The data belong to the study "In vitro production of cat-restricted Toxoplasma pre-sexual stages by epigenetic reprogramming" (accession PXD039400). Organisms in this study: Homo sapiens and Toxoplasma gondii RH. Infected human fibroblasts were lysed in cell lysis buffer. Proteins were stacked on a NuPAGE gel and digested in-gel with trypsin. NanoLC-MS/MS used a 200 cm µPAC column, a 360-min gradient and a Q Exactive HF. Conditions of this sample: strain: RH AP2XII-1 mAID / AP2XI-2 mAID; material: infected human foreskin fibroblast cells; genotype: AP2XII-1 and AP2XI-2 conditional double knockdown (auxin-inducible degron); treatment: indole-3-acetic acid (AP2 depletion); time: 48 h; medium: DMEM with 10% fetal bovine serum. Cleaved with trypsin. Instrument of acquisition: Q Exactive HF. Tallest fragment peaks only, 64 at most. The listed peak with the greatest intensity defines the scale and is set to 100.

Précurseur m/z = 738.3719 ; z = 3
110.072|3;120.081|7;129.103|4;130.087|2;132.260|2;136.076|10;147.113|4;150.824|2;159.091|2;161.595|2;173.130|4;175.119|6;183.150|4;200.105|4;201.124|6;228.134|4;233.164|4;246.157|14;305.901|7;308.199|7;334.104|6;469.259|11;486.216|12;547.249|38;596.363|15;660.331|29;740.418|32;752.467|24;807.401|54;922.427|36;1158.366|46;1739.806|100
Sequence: ASPPIAFLLYAM(+15.99)DFLADDAR
Match probability: 0.90
Intensity explained: 41%
Bonds covered: 6 of 19
Protein: Ubiquitin carboxyl-terminal hydrolase family 2 protein (BN1205_083190, V4ZIR0)
Residues: 1078-1097
Protein's organism: Toxoplasma gondii
Observed mass: 2212.094 Da
Assignments: 175.119 [y1+]; 246.157 [y2+]; 547.249 [y5+]; 660.331 [y6+]; 807.401 [y7+]; 922.427 [y8+]; 228.134 [a3+]; 308.199 [internal PPI]; 120.081 [immonium F]; 136.076 [immonium Y]